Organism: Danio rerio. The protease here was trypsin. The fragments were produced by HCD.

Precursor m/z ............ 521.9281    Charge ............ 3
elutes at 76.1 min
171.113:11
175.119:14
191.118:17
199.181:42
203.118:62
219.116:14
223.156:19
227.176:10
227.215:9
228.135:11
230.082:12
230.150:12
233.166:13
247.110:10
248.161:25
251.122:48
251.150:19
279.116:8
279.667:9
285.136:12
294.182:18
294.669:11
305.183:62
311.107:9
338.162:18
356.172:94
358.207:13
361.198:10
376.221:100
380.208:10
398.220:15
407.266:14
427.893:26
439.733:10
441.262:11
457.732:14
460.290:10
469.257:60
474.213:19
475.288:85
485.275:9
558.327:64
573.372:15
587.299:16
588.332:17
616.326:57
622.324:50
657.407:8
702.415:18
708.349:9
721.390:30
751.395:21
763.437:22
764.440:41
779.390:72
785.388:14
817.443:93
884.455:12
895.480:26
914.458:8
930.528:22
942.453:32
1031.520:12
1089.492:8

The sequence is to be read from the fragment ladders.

The uncharged mass of the precursor at m/z 521.9281 (3+) is 1562.762 Da.

y ions: C-terminus first, starting mass water plus a proton (19.018):
y2 248.161: +229.143 = perhaps K + T (order unknown)
y3 305.183: +57.022 = G
y4 376.221: +71.038 = A
y5 475.288: +99.067 = V
y6 622.324: +147.036 = M(+15.99)
y7 785.388: +163.064 = Y
The gap from the last y ion to the whole peptide (MH+) is 778.38, which corresponds to an unread stretch

Start at 1.007 (a proton) and follow the b series from the N-terminus:
b2 219.116: +218.109 = perhaps A + F (order unknown)
b3 356.172: +137.056 = H
b4 469.257: +113.085 = L/I
b5 616.326: +147.069 = F
b6 779.390: +163.064 = Y
b7 942.453: +163.063 = Y
b8 1089.492: +147.039 = M(+15.99)

Together the steps give [218.109 Da]HLFYYM(ox)VAG[229.143 Da], with each open stretch written as its mass. Read L as L or I.

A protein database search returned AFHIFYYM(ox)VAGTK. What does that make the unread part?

218.109 Da is AF, whose residues add up to 218.106.
229.143 Da is TK, whose residues add up to 229.143.
Its calculated mass is 1562.759 Da, and the precursor gives 1562.762.

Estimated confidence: 99%
Explained peaks: y2 (248.161), y3 (305.183), y4 (376.221), y5 (475.288), y6 (622.324), y7 (785.388), b2 (219.116), b3 (356.172), b4 (469.257), b5 (616.326), b6 (779.390), b7 (942.453), b8 (1089.492), y2-H2O (230.150), y4-H2O (358.207), y6-CH4SO (558.327), y7-CH4SO (721.390), y8-CH4SO (884.455), y9-CH4SO (1031.520), b3-H2O (338.162), a2 (191.118), a4 (441.262), a5 (588.332), a6 (751.395), a7 (914.458), int. VA (171.113), int. HI-CO (223.156), int. VAG (228.135), int. M(ox)V (247.110), int. HI (251.150), int. FH (285.136), int. YM(ox) (311.107), int. FHI (398.220)
Probably co-isolated: LLDELTLAR, charge 2, m/z 522.31; its peaks: y1 (175.119), b2 (227.176), y4 (460.290), y5 (573.372), y6 (702.415), y7 (817.443), y8 (930.528)